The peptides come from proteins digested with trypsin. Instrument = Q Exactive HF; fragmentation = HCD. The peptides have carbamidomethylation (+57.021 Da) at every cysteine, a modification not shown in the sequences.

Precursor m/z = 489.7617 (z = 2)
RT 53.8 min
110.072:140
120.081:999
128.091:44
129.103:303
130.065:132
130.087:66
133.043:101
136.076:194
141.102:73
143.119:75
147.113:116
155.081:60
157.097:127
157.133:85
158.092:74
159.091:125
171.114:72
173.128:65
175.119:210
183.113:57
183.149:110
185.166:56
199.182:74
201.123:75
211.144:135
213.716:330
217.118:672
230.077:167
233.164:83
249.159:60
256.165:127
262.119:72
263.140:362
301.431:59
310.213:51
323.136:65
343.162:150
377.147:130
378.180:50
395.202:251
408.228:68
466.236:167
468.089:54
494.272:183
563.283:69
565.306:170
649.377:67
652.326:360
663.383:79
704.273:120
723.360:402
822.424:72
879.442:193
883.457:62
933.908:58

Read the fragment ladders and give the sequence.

The precursor, m/z 489.7617 with charge state 2+, has neutral mass 977.509 Da.

The y-ion series, read from the C-terminus, with a start of 19.018 (water plus a proton):
y1 175.119: +156.101 = R
y ion 466.236: +291.117 = a mass that would fit Q + Y
y ion 652.326: +186.090 = W
y ion 723.360: +71.034 = A
y ion 822.424: +99.064 = V
y ion 879.442: +57.018 = G
Interval from the last y ion to the full peptide (MH+): 99.07 = V

Beginning at a proton (1.007), read the b ions from the N-terminus:
b ion 157.097: +156.090 = a mass that would fit R, or G + V
b ion 256.165: +99.068 = V

That gives VGVAW[291.117 Da]R; these steps do not settle the rest.

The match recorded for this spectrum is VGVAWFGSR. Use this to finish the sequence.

The gap of 291.117 is FGS, calculated 291.122.
Total: 977.508 Da calculated, 977.509 Da from the precursor.

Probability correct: 99%
Fragment assignments: 120.081 imm(F); 129.103 a2; 157.097 b2; 158.092 y1-NH3; 159.091 imm(W); 175.119 y1; 256.165 b3; 466.236 y4; 652.326 y5; 723.360 y6; 822.424 y7; 879.442 y8